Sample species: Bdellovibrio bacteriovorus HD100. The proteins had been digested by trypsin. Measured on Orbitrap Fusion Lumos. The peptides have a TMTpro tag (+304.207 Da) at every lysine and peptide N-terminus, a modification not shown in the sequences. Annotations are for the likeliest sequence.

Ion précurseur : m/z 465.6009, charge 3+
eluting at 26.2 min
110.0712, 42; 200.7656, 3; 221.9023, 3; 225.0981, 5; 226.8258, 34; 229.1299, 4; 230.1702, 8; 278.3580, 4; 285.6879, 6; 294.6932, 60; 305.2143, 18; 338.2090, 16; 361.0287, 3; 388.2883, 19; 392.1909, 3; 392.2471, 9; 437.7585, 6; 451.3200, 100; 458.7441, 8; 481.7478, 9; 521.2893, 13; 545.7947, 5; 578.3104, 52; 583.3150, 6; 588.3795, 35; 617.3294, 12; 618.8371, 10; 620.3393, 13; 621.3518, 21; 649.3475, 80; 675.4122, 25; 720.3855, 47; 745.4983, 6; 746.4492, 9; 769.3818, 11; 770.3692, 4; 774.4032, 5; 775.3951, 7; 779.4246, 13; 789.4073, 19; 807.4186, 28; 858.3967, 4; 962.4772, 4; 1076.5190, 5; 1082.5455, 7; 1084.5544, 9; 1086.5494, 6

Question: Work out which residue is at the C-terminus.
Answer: K = lysine.

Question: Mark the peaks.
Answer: 451.32: y1, 649.35: b4, 294.69: y2²⁺, 578.31: b3, 720.39: b5, 110.07: Imm-H, 588.38: y2, 807.42: b6, 675.41: y3, 621.35: a4, 789.41: b6-H2O, 305.21: whole tag, 338.21: y3²⁺, 779.42: a6, 521.29: b2, 392.25: b1, 746.45: y4, 437.76: y6²⁺, 225.10: int. SH

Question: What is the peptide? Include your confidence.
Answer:
* SEGAASHK (confidence 99%)